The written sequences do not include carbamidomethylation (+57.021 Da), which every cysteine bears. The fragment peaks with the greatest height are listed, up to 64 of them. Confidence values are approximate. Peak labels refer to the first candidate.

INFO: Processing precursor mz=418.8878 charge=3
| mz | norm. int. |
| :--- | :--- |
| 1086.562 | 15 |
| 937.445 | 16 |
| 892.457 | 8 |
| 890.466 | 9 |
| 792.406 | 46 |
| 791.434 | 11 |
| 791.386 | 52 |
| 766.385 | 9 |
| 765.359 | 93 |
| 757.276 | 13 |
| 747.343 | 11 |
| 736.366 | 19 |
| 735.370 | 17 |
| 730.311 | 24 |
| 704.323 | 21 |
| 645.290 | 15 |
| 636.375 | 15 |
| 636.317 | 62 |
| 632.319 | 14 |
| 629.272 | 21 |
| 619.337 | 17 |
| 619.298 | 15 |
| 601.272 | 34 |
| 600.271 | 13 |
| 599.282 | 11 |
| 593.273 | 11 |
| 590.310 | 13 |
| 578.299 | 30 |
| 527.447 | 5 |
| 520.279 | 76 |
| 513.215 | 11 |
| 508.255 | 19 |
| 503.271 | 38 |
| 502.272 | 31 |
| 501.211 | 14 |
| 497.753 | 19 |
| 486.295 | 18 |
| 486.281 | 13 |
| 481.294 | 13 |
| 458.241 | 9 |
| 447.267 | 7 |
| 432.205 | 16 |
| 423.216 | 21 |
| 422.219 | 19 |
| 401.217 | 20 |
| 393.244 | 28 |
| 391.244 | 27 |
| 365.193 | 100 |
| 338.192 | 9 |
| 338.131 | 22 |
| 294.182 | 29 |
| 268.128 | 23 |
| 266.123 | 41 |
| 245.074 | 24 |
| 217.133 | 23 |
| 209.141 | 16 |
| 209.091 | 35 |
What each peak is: 294.18 y2; 520.28 y4; 791.39 y7; 890.47 y8; 578.30 y11++; 365.19 b4; 735.37 b8; 502.27 y4-H2O; 503.27 b6-H2O
Hits:
1) VAGHVGVDEPFK - moderate, 80%
2) VAGHVGDVEPFK - very low, 5%

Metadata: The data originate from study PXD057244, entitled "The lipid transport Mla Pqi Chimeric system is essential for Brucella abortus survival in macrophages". Taxon: Brucella abortus. The study characterises Mpc, a lipid transport complex with homology to the Mla and Pqi systems, in Brucella abortus, looking at its roles in envelope stress tolerance, macrophage survival and outer membrane vesicle lipid composition. This proteomics dataset is a Strep-tag pull-down of MpcA from a strain carrying chromosomal MpcA-StrepTag, used to identify its interaction partners. Recorded for this sample: material: cell lysate; extract: Strep-tag affinity pull-down of MpcA (MagStrep XT beads). Protease: trypsin. These spectra were measured on timsTOF Pro.